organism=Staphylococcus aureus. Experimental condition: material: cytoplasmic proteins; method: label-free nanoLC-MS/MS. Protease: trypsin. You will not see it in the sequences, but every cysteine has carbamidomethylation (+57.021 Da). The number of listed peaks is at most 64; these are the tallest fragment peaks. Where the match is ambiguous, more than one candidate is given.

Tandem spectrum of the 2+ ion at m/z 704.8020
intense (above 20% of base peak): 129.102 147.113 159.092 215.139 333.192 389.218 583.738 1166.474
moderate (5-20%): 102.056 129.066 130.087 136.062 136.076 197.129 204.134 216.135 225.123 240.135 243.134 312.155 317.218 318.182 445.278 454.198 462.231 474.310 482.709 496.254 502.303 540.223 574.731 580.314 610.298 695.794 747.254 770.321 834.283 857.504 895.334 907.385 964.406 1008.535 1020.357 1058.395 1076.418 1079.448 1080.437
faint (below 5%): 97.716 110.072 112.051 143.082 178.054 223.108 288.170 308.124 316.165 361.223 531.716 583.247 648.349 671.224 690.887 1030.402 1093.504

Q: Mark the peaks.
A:
- 102.06: a1
- 110.07: imm H
- 129.10: y1-H2O
- 130.09: y1-NH3
- 136.08: imm Y
- 147.11: y1
- 159.09: imm W
- 215.14: a2
- 225.12: b2-H2O
- 243.13: b2
- 312.16: b3-H2O
- 316.17: y2-NH3
- 333.19: y2
- 454.20: y6 2+
- 482.71: y7 2+
- 496.25: y3
- 531.72: y8-NH3 2+
- 540.22: y8 2+
- 574.73: y9-H2O 2+
- 583.74: y9 2+
- 610.30: y4
- 695.79: parent-H2O 2+
- 770.32: y5
- 895.33: b8-H2O
- 907.39: y6
- 964.41: y7
- 1058.40: b9-H2O
- 1076.42: b9
- 1079.45: y8
- 1166.47: y9

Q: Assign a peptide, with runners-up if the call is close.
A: EISN[Deamidated]GHCNYWK
Reliability: very strong, 99%
Could also be: none close

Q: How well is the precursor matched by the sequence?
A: The theoretical m/z is 704.8012, which gives an error of +1.2 ppm.

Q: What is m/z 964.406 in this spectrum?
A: The ion observed at m/z 964.406 is y7. It represents the last 7 residues (GHCNYWK), charge 1+.